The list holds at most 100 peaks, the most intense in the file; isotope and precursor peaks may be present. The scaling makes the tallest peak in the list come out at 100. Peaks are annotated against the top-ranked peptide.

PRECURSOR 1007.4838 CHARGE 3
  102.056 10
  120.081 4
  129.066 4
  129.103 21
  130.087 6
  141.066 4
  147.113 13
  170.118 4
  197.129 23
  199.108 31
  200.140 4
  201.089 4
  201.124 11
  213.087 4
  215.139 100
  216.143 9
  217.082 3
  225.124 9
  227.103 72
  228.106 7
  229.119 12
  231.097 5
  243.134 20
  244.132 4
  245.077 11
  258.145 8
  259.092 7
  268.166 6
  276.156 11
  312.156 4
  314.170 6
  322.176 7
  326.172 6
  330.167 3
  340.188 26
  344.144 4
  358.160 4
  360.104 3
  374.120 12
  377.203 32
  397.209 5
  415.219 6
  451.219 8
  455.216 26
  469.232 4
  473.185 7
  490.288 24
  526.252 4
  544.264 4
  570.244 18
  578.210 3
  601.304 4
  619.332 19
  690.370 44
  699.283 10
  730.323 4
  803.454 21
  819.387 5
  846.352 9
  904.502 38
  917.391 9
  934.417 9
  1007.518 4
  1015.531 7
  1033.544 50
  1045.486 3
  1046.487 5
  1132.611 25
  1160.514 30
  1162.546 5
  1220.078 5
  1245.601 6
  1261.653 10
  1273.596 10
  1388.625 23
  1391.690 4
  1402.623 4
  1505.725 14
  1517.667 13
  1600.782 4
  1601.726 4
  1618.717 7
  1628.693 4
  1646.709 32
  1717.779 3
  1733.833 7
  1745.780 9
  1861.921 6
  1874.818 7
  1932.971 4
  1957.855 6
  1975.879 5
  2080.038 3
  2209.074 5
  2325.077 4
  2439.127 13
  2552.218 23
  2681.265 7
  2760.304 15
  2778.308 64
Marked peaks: 147.113: y1; 276.156: y2; 377.203: y3; 490.288: y4; 619.332: y5; 690.370: y6; 803.454: y7; 904.502: y8; 1033.544: y9; 1132.611: y10; 1261.653: y11; 1505.725: y13; 1733.833: y15; 1861.921: y16; 1932.971: y17; 2080.038: y18; 2209.074: y19; 1162.546: y20^2; 2439.127: y21; 1220.078: y21^2; 2552.218: y22; 2681.265: y23; 2778.308: y24; 243.134: b2; 340.188: b3; 469.232: b4; 129.103: y1-H2O; 130.087: y1-NH3; 258.145: y2-H2O; 1015.531: y9-H2O; 2760.304: y24-H2O; 225.124: b2-H2O; 322.176: b3-H2O; 451.219: b4-H2O; 102.056: a1; 215.139: a2; 199.108: internal PE-CO; 200.140: internal AK; 201.089: internal AE; 201.124: internal LD-CO; 213.087: internal ET-H2O; 217.082: internal DE-CO; 227.103: internal PE; 229.119: internal LD; 231.097: internal ET; 244.132: internal KD; 245.077: internal DE; 259.092: internal EE; 312.156: internal VET-H2O; 314.170: internal LAE; 330.167: internal VET; 344.144: internal LDD; 358.160: internal ELD; 360.104: internal DDE; 374.120: internal DEE; 415.219: internal ETLA; 455.216: internal PELD; 570.244: internal PELDD; 699.283: internal PELDDE; 120.081: immonium F; 216.143: a2 M+1; 228.106: internal PE M+1
Rank 1: ELPELDDEFAKDIDEEVETLAELTEK (secure)
PTMs: none
Molecular formula: C131H206N28O53
Precursor error: +0.4 ppm
Bonds covered: 22 of 25
Protein: Trigger factor (tig, P80698)
Species: Bacillus subtilis
Order not shown by the fragments: E1-L2, D12-I13, D14-E15

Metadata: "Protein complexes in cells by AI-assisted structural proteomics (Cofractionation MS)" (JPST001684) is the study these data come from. The biological source of the sample is Bacillus subtilis subsp. subtilis str. 168. Experimental condition: strain: 168. The digestion used trypsin. MS used: Q Exactive.